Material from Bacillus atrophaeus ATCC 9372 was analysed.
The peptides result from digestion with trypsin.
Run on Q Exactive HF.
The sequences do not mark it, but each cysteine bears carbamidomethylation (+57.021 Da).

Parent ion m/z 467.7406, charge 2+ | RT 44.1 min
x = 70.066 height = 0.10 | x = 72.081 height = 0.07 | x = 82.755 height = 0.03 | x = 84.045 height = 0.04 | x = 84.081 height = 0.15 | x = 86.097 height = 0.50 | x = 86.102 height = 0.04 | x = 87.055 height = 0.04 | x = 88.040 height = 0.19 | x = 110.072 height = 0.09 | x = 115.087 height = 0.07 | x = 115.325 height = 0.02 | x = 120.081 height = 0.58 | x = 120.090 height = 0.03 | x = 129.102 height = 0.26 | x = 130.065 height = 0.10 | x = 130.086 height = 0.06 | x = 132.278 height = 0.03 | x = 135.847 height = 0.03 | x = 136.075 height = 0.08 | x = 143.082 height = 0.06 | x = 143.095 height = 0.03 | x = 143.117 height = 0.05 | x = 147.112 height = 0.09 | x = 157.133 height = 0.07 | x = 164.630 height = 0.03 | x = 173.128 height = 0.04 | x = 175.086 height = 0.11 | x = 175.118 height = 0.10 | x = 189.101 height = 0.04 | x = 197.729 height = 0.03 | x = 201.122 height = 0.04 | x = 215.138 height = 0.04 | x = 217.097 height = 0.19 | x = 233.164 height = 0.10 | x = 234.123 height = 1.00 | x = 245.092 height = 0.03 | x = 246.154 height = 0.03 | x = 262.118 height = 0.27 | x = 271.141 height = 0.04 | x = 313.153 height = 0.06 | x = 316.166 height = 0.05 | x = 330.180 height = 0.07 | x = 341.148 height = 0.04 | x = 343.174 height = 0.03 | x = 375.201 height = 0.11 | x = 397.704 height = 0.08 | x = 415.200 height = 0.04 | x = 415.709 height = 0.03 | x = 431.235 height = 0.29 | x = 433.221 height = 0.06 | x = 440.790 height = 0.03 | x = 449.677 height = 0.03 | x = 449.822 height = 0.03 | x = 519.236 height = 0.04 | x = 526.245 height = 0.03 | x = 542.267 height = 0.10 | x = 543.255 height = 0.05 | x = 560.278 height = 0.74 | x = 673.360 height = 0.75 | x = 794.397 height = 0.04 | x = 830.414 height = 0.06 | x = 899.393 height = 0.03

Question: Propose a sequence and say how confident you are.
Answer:
1) NFIEANAR: near certain

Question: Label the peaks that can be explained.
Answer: 175.118 -> y1; 246.154 -> y2; 431.235 -> y4; 560.278 -> y5; 673.360 -> y6; 262.118 -> b2; 375.201 -> b3; 343.174 -> y3-17; 542.267 -> y5-18; 543.255 -> y5-17; 245.092 -> b2-17; 87.055 -> a1; 234.123 -> a2; 84.045 -> Imm-E-18; 86.097 -> Imm-L/I; 120.081 -> Imm-F

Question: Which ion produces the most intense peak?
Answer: m/z 234.123 is a2: the first 2 residues (NF), charge 1+, minus CO.